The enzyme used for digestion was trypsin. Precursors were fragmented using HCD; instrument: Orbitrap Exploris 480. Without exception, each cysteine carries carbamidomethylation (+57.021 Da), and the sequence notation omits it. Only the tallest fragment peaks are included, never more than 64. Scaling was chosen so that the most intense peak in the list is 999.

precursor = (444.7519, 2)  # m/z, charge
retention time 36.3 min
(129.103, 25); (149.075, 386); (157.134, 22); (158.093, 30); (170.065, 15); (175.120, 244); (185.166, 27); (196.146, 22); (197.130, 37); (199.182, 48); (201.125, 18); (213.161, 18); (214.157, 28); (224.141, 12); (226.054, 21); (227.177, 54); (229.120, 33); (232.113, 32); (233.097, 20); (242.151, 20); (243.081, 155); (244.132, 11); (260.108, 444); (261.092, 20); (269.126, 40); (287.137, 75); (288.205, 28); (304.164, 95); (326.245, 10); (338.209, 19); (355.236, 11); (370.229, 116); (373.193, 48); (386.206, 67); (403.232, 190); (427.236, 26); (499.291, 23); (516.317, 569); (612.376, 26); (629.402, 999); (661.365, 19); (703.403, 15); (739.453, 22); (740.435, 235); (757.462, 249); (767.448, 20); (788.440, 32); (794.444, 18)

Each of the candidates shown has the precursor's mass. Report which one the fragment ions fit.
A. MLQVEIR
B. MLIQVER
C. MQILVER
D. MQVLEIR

The peptide is MQILVER (C).

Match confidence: near certain, 99%
Fragment assignments:
y1-NH3: 158.093
y1: 175.120
internal LV-CO: 185.166
internal IL-CO: 199.182
internal VE-CO: 201.125
internal LV: 213.161
internal QI-CO: 214.157
internal IL: 227.177
internal VE: 229.120
a2: 232.113
internal QI: 242.151
b2-NH3: 243.081
b2: 260.108
y2-NH3: 287.137
y2: 304.164
internal ILV: 326.245
internal QIL: 355.236
y6-H2O^2: 370.229
b3: 373.193
y3-NH3: 386.206
y3: 403.232
y4-NH3: 499.291
y4: 516.317
y5-NH3: 612.376
y5: 629.402
y6-H2O: 739.453
y6-NH3: 740.435
y6: 757.462